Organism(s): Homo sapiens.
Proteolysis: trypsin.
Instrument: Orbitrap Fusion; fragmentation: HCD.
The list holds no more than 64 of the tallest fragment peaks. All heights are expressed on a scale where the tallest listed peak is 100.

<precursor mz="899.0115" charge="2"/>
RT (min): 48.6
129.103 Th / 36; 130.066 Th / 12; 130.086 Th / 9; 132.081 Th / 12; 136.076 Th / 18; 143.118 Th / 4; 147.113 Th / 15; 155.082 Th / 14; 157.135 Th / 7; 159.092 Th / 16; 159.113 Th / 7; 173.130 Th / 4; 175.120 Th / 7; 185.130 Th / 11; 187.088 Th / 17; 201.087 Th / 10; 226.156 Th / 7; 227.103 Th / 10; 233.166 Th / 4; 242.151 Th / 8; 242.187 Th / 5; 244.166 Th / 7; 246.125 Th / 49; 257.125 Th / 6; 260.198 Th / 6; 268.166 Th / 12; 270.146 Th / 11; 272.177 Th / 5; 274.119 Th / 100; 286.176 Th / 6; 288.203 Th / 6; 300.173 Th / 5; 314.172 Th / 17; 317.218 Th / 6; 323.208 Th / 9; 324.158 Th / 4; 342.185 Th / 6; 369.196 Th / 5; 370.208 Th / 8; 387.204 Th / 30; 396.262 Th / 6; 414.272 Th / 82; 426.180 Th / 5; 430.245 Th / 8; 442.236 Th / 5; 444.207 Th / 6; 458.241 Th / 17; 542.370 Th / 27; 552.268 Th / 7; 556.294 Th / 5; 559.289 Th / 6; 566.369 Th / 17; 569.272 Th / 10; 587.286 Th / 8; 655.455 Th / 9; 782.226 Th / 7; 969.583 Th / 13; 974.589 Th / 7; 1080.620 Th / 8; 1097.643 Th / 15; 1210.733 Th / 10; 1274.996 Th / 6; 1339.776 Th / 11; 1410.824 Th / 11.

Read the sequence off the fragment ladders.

Precursor: m/z 899.0115; charge: 2+; neutral mass: 1796.008 Da.

Stepping through the y ions from the C-terminus, beginning from water plus a proton (19.018):
y1 147.113: +128.095 = K
y2 260.198: +113.085 = L/I
y3 317.218: +57.020 = G
y4 414.272: +97.054 = P
y5 542.370: +128.098 = K
y6 655.455: +113.085 = L/I
y8 969.583: +314.128 = a mass that would fit Q + W
y9 1097.643: +128.060 = Q
y10 1210.733: +113.090 = L/I
y11 1339.776: +129.043 = E
y12 1410.824: +71.048 = A
The gap from the last y ion to the whole peptide (MH+) is 386.19, which corresponds to a gap, not read here

We read the b series from the N-terminus, starting from a proton (1.007):
b2 274.119: +273.112 = a mass that would fit C(+71.04) + V, or S + W
b3 387.204: +113.085 = L/I
b4 458.241: +71.037 = A
b5 587.286: +129.045 = E

Partial sequence: <273.112>LAELQ<314.128>LKPGLK. Read L as L or I.

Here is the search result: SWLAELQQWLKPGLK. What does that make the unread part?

The gap of 273.112 is SW, calculated 273.111.
The gap of 314.128 is QW, calculated 314.138.
Calculated mass 1795.998 Da; observed 1796.008 Da.

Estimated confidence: secure, 99%
Interpreted peaks:
| m/z | ion |
|---|---|
| 129.103 | y1-H2O |
| 130.086 | y1-NH3 |
| 147.113 | y1 |
| 155.082 | internal PG |
| 157.135 | internal LA-CO |
| 159.092 | W immonium |
| 185.130 | internal LA |
| 201.087 | internal AE |
| 226.156 | internal KP |
| 242.151 | internal LQ |
| 242.187 | y2-H2O |
| 246.125 | a2 |
| 257.125 | internal QQ |
| 260.198 | y2 |
| 268.166 | internal PGL |
| 272.177 | internal WL-CO |
| 274.119 | b2 |
| 300.173 | internal WL |
| 314.172 | internal LAE |
| 317.218 | y3 |
| 369.196 | b3-H2O |
| 370.208 | internal LQQ |
| 387.204 | b3 |
| 396.262 | y4-H2O |
| 414.272 | y4 |
| 430.245 | a4 |
| 458.241 | b4 |
| 542.370 | y5 |
| 559.289 | a5 |
| 569.272 | b5-H2O |
| 587.286 | b5 |
| 655.455 | y6 |
| 969.583 | y8 |
| 1080.620 | y9-NH3 |
| 1097.643 | y9 |
| 1210.733 | y10 |
| 1339.776 | y11 |
| 1410.824 | y12 |